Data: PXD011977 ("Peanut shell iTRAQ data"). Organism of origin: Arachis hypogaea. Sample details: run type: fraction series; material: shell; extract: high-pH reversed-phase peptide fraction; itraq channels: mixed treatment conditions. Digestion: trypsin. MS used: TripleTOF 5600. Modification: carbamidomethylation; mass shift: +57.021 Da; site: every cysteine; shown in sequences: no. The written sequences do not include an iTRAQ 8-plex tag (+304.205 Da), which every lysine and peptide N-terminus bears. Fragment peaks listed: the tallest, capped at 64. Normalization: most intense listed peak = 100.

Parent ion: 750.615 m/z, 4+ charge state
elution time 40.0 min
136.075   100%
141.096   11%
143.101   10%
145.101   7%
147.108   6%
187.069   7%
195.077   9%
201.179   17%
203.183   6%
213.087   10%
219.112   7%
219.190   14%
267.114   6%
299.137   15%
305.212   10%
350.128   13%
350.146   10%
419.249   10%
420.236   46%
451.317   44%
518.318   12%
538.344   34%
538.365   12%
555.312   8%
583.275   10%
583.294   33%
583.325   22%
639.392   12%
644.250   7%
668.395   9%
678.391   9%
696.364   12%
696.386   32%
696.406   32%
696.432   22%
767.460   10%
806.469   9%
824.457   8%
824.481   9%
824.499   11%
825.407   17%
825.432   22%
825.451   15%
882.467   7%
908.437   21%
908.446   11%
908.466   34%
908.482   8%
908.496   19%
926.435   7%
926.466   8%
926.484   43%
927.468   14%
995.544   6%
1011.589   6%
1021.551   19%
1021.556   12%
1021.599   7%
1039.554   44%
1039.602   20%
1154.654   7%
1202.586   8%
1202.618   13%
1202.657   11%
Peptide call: unknown
Precursor neutral mass: 2998.431 Da